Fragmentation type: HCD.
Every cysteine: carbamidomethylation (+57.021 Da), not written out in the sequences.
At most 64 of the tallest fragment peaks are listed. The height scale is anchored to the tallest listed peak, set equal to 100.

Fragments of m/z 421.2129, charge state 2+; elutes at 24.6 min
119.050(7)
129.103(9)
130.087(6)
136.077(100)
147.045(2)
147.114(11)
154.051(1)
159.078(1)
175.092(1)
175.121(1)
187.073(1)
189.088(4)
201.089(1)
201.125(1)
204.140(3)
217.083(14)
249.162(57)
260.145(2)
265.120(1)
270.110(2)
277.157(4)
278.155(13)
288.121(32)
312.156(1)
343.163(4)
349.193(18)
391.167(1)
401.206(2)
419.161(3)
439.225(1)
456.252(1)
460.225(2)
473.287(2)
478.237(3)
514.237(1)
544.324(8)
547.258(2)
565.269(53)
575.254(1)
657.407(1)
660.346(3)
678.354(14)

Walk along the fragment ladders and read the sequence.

For precursor m/z 421.2129 and charge 2+: neutral mass 840.411 Da.

The y series goes from the C-terminus, and its starting value is water plus a proton (19.018):
y1 147.114: +128.096 = K
y2 278.155: +131.041 = M
y3 349.193: +71.038 = A
y4 478.237: +129.044 = E
y5 565.269: +87.032 = S
y6 678.354: +113.085 = L/I
From the last y ion to the whole peptide (MH+): 163.06 = Y

For the matched peptide, YLSEAMK, the calculated mass is 840.405 Da. These steps cannot tell L from I.

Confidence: 99%
Peak assignments:
- 136.077: imm(Y)
- 249.162: a2
- 565.269: y5
- 288.121: int SEA
- 349.193: y3
- 678.354: y6
- 217.083: int SE
- 278.155: y2
- 147.114: y1
- 129.103: y1-H2O
- 130.087: y1-NH3
- 277.157: b2
- 189.088: int SE-CO
- 478.237: y4
- 419.161: int SEAM
- 660.346: y6-H2O
- 460.225: y4-H2O
- 260.145: y2-H2O
- 401.206: int LSEA
- 270.110: int SEA-H2O
- 547.258: y5-H2O
- 201.089: int EA
- 201.125: int LS